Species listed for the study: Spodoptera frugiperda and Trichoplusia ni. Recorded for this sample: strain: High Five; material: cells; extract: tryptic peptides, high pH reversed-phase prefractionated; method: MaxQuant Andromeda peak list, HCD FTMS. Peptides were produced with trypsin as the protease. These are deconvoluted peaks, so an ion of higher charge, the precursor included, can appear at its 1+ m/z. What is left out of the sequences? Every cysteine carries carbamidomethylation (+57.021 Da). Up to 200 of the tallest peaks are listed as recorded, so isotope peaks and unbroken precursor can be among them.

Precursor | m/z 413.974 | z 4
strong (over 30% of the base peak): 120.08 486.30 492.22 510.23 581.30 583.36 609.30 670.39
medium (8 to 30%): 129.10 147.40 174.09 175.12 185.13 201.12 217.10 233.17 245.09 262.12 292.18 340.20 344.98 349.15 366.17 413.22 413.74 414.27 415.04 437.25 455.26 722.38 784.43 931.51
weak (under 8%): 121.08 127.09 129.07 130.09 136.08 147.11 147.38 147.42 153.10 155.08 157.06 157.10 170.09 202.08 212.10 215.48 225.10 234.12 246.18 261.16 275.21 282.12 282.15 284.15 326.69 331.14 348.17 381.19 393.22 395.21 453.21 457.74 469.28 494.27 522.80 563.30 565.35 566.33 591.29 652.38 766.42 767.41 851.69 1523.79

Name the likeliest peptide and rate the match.
DLHSGVLFNSPPNKK [secure, 99%]

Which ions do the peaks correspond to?
y(1) 147.11; y(2) 275.21; y(4) 486.30; y(5) 583.36; y(5)^2 292.18; y(6) 670.39; y(7) 784.43; y(8) 931.51; y(9)^2 522.80; b(3) 366.17; b(4) 453.21; b(5) 510.23; b(6) 609.30; b(7) 722.38; y(1)-H2O 129.10; y(1)-NH3 130.09; y(4)-NH3 469.28; y(5)-NH3 566.33; y(6)-H2O 652.38; y(6)-H2O^2 326.69; y(7)-H2O 766.42; y(7)-NH3 767.41; y(8)-NH3^2 457.74; b(3)-H2O 348.17; b(5)-H2O 492.22; b(6)-H2O 591.29; a(2) 201.12; a(6) 581.30; int GV 157.10; int NS-CO 174.09; int NS 202.08; int PN 212.10; int HS 225.10; int LF-CO 233.17; int FN-CO 234.12; int LF 261.16; int FN 262.12; int HSG 282.12; int FNS-H2O 331.14; int PNK 340.20; int FNS 349.15; int HSGV 381.19; int PPNK 437.25; immonium F 120.08; immonium F isotope 121.08

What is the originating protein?
Inositol-3-phosphate synthase (LOC113499177, A0A7E5W552, Trichoplusia ni), residues 1522 to 1536.